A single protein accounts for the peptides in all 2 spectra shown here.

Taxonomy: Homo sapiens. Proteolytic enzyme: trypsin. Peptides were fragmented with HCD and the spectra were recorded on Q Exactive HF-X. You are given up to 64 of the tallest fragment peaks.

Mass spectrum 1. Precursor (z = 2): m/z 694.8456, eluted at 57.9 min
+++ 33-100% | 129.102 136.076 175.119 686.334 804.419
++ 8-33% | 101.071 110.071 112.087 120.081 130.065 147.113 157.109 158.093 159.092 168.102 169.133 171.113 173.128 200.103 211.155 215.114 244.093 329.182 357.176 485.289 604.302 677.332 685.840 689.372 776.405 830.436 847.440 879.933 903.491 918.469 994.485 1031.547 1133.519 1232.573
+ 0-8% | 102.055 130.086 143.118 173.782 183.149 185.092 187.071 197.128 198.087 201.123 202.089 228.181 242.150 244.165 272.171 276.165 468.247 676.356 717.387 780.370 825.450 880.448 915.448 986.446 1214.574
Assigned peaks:
Imm-R-NH3	112.09
Imm-F	120.08
Imm-Y	136.08
y1-H2O	157.11
y1-NH3	158.09
Imm-W	159.09
y1	175.12
y2-NH3	215.11
a2	228.18
y7 2+	357.18
b5	676.36
parent-H2O 2+	685.84
parent-NH3 2+	686.33
b7	880.45
y9	986.45
b9	994.49
y10	1133.52
b11	1214.57
y11	1232.57
Likeliest peptide: RVFSWGFGGYGR - 99%

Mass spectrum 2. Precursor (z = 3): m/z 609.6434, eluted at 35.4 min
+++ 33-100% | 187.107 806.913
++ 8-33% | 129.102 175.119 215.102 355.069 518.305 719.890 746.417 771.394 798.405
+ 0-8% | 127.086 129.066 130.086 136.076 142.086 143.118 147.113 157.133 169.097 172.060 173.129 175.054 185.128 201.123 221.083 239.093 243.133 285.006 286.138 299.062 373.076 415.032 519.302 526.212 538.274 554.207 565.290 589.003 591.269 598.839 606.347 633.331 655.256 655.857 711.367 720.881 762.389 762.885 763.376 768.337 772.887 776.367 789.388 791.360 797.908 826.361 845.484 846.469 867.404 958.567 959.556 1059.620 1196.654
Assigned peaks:
int(GA)	129.07
int(AC)	175.05
y1	175.12
a2	187.11
b2	215.10
b3	286.14
y4	518.31
y10 2+	598.84
y5	633.33
y11 2+	655.86
y13 2+	719.89
y6	746.42
y14-H2O 2+	762.39
y14-NH3 2+	762.89
y14 2+	771.39
y15-H2O 2+	797.91
y15-NH3 2+	798.41
y15 2+	806.91
y7	845.48
y8	958.57
y9	1059.62
Likeliest peptide: DVACGANHTLVLDSQKR - 99%

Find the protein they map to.
Protein RCC2 (RCC2, Q9P258).

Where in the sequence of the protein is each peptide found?
DVACGANHTLVLDSQKR (334-350), RVFSWGFGGYGR (350-361).

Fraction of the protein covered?
The sequence coverage is 28 of 522 residues, equal to 5%.